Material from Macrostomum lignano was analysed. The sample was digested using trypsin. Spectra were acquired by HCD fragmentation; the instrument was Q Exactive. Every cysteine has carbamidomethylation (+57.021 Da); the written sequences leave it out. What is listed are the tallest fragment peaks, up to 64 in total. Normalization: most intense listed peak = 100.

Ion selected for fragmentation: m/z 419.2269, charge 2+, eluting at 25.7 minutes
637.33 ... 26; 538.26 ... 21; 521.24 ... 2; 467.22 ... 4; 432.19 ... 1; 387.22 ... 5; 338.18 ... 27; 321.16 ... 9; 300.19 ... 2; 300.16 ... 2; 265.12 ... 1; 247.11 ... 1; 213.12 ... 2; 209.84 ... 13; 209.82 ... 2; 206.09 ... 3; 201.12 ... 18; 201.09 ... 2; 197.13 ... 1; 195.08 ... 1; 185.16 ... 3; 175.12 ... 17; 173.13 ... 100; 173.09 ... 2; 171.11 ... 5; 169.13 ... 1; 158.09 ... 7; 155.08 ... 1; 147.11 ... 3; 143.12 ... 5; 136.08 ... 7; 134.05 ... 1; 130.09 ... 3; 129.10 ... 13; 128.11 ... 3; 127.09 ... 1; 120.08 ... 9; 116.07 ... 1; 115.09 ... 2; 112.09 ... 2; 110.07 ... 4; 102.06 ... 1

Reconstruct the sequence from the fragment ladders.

The precursor ion at m/z 419.2269 carries charge 2+, so its neutral mass is 836.439 Da.

We read the y series from the C-terminus, starting from water plus a proton (19.018):
y1 175.12: +156.10 = R
y2 338.18: +163.06 = Y
y3 467.22: +129.04 = E
y4 538.26: +71.04 = A
y5 637.33: +99.07 = V
From the end of the y ladder to the whole peptide (MH+): 200.12 = perhaps L/I + S, or T + V (order unknown)

b ladder from the N-terminus, baseline proton = 1.007:
b2 201.12: +200.11 = perhaps L/I + S, or T + V (order unknown)
b3 300.19: +99.07 = V

The steps fix <200.11>VAEYR, where a mass stands for residues that they leave open.

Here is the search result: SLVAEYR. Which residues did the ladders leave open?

Gap 200.11 -> SL (200.116)
Its calculated mass is 836.439 Da, and the precursor gives 836.439.

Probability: 99%
Peak identities:
ion	m/z
a2	173.13
y2	338.18
y5	637.33
y4	538.26
b2	201.12
y1	175.12
y2-NH3	321.16
imm. Y	136.08
y1-NH3	158.09
internal VA-CO	143.12
internal VA	171.11
y3	467.22
imm. R-NH3	112.09
internal VAE	300.16
b3	300.19
y4-NH3	521.24
internal AE-CO	173.09
internal AE	201.09
imm. E	102.06